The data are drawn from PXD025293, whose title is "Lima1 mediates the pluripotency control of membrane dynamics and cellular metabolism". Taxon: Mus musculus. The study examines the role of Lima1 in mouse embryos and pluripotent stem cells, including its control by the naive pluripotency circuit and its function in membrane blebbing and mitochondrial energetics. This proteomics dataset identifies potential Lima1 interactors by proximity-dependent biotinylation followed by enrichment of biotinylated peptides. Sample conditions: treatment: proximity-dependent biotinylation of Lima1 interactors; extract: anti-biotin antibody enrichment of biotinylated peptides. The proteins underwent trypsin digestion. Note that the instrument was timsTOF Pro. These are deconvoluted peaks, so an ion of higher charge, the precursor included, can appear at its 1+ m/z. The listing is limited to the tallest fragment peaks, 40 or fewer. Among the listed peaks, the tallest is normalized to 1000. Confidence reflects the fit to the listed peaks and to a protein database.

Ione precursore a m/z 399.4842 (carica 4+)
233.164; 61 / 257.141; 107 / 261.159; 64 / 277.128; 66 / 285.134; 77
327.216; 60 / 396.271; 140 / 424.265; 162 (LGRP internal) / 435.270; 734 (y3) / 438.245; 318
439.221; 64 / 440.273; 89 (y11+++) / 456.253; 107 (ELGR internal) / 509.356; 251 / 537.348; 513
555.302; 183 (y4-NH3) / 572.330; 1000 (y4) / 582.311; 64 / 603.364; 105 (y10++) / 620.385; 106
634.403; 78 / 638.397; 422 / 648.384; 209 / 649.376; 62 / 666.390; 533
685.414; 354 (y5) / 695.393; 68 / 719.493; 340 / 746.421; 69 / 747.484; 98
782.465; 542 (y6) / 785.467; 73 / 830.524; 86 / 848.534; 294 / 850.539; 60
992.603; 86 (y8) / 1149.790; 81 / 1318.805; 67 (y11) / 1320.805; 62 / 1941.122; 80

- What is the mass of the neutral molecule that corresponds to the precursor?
  Evaluating 4 × (m/z − 1.00728) gives 1593.908 Da.

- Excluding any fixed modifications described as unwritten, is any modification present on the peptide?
  None to report.

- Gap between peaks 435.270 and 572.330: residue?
  The two peaks differ by 137.060; this matches histidine (H), residue mass 137.059.

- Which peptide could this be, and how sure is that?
  FELGRPLPLHFLR [high, 99%]

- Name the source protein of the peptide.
  G2/mitotic-specific cyclin-B2 (Ccnb2, P30276), residues 259 to 271.